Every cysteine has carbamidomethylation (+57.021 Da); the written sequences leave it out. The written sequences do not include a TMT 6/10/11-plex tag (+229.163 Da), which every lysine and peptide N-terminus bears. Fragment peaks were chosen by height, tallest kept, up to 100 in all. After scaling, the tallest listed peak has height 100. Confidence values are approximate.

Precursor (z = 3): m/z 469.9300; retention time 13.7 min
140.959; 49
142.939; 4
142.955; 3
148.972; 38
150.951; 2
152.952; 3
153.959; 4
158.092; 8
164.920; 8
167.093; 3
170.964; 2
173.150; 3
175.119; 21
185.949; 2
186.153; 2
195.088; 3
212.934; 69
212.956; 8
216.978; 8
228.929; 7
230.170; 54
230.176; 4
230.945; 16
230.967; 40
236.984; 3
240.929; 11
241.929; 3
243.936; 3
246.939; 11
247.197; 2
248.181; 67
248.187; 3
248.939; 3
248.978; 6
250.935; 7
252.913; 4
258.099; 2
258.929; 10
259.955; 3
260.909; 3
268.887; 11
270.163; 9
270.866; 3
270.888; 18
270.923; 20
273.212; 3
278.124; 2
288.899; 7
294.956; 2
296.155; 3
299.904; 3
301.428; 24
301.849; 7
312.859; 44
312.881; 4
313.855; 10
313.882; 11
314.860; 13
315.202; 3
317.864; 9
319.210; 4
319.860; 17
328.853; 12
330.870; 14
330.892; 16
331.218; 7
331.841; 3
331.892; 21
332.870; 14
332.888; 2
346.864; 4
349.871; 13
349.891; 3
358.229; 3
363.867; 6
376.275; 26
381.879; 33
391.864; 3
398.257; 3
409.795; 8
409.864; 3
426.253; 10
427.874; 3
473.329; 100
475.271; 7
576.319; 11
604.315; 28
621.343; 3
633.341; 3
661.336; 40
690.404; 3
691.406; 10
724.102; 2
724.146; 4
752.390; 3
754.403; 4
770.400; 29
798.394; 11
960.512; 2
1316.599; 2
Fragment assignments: 376.28 y1 +K, 473.33 y2 +P, 331.22 b1 +T, 475.27 b3 +SG, 604.32 b4 +E, 661.34 b5 +G, 798.39 b6 +H, 576.32 a4, 633.34 a5, 770.40 a6, 230.17 intact tag
First choice: TSGEGHHPK (confidence 0.99)
Modified residues: only the fixed ones
Chemical formula: C55[13C]8H100N16[15N]2O18
Matched intensity: 26%
Backbone bonds with an ion: 7 of 8
Precursor neutral mass: 1406.768 Da
Stretches of unproven order: S2-G3

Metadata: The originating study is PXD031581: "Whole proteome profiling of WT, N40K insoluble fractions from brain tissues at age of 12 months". The sample originates from Mus musculus. The peptides come from proteins digested with trypsin. Fragmentation was carried out by HCD, with Q Exactive HF as the instrument.